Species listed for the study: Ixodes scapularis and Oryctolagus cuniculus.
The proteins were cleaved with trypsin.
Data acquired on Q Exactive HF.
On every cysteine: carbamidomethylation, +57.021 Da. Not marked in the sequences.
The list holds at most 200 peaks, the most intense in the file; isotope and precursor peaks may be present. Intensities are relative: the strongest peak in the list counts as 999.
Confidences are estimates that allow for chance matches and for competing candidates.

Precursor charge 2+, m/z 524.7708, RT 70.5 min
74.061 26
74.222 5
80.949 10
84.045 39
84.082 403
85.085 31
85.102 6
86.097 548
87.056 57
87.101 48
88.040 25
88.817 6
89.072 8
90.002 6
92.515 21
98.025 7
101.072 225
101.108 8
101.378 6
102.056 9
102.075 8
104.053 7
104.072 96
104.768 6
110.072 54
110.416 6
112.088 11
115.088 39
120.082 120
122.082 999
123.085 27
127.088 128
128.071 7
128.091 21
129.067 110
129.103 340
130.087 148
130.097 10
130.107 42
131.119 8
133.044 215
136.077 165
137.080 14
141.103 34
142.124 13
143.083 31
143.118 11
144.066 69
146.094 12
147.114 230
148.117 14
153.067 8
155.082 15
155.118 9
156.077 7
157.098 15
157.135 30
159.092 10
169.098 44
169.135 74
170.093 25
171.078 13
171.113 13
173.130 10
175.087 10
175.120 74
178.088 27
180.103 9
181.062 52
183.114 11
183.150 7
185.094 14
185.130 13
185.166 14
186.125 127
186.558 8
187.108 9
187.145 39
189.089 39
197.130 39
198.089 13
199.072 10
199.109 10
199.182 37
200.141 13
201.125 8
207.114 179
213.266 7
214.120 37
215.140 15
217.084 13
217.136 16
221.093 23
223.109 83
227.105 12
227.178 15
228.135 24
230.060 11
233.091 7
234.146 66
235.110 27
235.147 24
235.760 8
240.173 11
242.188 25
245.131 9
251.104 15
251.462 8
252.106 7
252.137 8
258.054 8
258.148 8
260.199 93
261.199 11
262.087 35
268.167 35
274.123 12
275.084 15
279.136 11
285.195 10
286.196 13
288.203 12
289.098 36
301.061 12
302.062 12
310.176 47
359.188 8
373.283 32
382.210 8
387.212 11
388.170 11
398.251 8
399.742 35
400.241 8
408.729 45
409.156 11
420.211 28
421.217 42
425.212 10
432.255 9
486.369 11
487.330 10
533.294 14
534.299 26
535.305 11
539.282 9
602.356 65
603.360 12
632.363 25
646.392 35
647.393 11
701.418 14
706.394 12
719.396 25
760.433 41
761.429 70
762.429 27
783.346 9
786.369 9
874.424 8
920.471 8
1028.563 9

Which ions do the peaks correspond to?
* 147.114 = y1
* 260.199 = y2
* 373.283 = y3
* 486.369 = y4
* 920.471 = y7
* 129.067 = b2
* 289.098 = b3
* 129.103 = y1-H2O
* 130.087 = y1-NH3
* 242.188 = y2-H2O
* 101.072 = a2
* 388.170 = NCL internal
* 84.082 = immonium K-NH3
* 86.097 = immonium L/I
* 87.056 = immonium N
* 101.108 = immonium K
* 133.044 = immonium C(cam)
* 85.085 = immonium K-NH3 13C
* 87.101 = immonium L/I 13C
* 130.107 = y1-H2O 13C
* 148.117 = y1 13C

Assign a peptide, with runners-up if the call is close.
GACNCLLLK [near certain]

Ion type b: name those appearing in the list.
b2 and b3.

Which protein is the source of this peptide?
Enolase (A0A4D5RG18, Ixodes scapularis), residues 336 to 344.